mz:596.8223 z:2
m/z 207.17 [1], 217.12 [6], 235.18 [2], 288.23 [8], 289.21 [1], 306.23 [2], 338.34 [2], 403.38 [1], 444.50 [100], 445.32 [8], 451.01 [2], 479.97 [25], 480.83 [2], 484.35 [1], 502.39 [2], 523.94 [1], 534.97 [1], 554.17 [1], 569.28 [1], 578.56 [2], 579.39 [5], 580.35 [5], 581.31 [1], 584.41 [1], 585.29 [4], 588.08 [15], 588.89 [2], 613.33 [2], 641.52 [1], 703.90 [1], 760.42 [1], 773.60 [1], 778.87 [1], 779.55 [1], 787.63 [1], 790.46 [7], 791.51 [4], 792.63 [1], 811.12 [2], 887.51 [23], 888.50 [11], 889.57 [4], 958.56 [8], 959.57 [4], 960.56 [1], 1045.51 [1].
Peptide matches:
1. FSAPPIELYR (0.99)
Mods: none
Chemical formula: C57H85N13O15
Mass error: +1.0 ppm
Matched intensity: 79%
Measured neutral mass: 1191.630 Da
Order not fixed by the main ion series: F1-S2, P5-I6, E7-R10
Peak assignments:
* 217.12 = b2-H2O+
* 288.23 = b3-H2O+
* 444.50 = y7++
* 479.97 = y8++
* 580.35 = y4+
* 581.31 = y4+ 13C
* 585.29 = a6+
* 588.08 = precursor-H2O++
* 790.46 = y6+
* 791.51 = y6+ 13C
* 887.51 = y7+
* 888.50 = y7+ 13C
* 958.56 = y8+
* 959.57 = y8+ 13C

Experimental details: The study covers Bathymodiolus thermophilus and Bathymodiolus azoricus. Conditions of this sample: material: gill tissue. The digesting enzyme was trypsin. MS2 resolution: low (0.5 m/z tolerance).